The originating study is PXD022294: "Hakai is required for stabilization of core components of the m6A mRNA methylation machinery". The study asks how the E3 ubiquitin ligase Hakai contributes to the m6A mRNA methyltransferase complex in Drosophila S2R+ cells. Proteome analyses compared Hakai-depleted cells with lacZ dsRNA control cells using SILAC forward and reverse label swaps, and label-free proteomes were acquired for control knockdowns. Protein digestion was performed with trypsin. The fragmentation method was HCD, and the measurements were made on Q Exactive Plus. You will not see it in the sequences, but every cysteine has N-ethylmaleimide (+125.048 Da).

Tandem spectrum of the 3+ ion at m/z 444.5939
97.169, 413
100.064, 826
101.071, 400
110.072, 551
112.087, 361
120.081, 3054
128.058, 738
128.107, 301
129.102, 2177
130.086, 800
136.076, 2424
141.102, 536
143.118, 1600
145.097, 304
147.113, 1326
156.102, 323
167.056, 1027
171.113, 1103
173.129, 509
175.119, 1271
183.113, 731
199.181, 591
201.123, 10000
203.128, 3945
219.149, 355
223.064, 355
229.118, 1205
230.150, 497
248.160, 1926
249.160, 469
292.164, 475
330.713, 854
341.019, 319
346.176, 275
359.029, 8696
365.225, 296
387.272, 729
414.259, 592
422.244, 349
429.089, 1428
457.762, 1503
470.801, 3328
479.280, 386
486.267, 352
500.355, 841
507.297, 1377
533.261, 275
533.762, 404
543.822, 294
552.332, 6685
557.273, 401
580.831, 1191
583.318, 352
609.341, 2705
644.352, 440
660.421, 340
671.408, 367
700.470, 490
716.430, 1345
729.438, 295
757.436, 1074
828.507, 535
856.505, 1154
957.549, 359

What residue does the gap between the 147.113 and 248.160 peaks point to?
The residue matching the gap of 101.047 is threonine (T), residue mass 101.048.

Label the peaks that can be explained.
147.113 = y1 +K | 248.160 = y2 +T | 671.408 = y6 | 414.259 = y7^2 +R | 470.801 = y8^2 +I | 552.332 = y9^2 +Y | 229.118 = b2 +DL | 129.102 = y1-18 | 130.086 = y1-17 | 230.150 = y2-18 | 543.822 = y9-17^2 | 201.123 = a2 | 112.087 = imm. R-17 | 136.076 = imm. Y

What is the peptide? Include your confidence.
DLYIRPNIVTK (confident)

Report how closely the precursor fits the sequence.
Referenced to the computed m/z of 444.5942, the error is -0.8 ppm.

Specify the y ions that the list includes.
y1, y2, y6, y7, y8 and y9.

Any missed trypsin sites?
Zero.

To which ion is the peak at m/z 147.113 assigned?
m/z 147.113: y1, the last residue (K), charge 1+.